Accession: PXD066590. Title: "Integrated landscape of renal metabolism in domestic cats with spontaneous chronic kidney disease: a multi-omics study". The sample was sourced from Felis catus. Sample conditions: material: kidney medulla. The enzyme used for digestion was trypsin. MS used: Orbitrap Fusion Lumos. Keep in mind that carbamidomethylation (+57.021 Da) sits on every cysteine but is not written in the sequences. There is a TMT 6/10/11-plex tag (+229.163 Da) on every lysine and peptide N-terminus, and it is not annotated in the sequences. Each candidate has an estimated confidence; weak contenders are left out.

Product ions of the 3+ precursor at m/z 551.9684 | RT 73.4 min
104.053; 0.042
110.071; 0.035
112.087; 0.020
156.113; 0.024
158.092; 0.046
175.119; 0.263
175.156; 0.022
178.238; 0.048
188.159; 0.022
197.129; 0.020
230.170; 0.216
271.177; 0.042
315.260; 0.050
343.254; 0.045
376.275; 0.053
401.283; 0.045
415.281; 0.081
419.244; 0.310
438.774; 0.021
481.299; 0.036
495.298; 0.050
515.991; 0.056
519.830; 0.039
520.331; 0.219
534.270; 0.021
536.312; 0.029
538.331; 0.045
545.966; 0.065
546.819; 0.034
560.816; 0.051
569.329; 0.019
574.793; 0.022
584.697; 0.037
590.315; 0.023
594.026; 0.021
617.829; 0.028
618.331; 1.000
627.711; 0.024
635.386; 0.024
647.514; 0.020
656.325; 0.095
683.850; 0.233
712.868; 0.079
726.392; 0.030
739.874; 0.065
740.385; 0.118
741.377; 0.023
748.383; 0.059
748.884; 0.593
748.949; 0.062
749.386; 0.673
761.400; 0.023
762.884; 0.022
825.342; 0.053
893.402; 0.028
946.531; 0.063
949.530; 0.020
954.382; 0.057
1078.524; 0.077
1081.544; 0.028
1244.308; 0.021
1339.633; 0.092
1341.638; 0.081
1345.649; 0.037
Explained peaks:
104.053  immonium M
112.087  immonium R-NH3
158.092  y1-NH3
175.119  y1
230.170  whole tag
271.177  y2-NH3
315.260  a1
343.254  b1
415.281  b3++
419.244  y3
495.298  b4++
534.270  y4
545.966  precursor-H2O+++
560.816  b5++
618.331  b6++
656.325  y8++
683.850  b7++
825.342  y6
954.382  y7
Candidate peptides:
#1 LKECMDMLR - 99%
PTMs: only the fixed ones | Elemental formula: C64[13C]8H126N16[15N]2O19S3 | Matched intensity: 46% | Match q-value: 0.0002 | Protein match: glutaminase (GLS, A0ABI7ZHV7) | Location: 178-186 | Neutral mass: 1652.883 Da